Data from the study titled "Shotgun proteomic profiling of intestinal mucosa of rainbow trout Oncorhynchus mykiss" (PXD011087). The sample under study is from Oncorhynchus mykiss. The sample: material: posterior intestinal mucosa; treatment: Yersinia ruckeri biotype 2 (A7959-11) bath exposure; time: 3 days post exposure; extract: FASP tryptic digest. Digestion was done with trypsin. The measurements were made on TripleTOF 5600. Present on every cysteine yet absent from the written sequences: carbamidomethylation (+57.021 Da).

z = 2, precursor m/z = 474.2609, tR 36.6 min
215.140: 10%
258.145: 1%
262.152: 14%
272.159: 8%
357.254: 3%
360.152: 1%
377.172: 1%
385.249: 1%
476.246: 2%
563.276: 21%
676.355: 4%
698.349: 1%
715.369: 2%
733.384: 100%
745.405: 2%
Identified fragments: 262.152 y2 +SR, 377.172 y3 +D, 476.246 y4 +V, 563.276 y5 +S, 676.355 y6 +I, 733.384 y7 +G, 215.140 b2 +TI, 272.159 b3 +G, 385.249 b4 +I, 360.152 y3-NH3, 715.369 y7-H2O, 258.145 internal GIS
Candidate peptides:
  TIGISVDSR: very high
Chemical formula: C39H70N12O15; Monoisotopic mass: 946.5084 Da; Precursor mass error: -1.2 ppm; Explained intensity: 97%; Bonds covered: 6 of 8; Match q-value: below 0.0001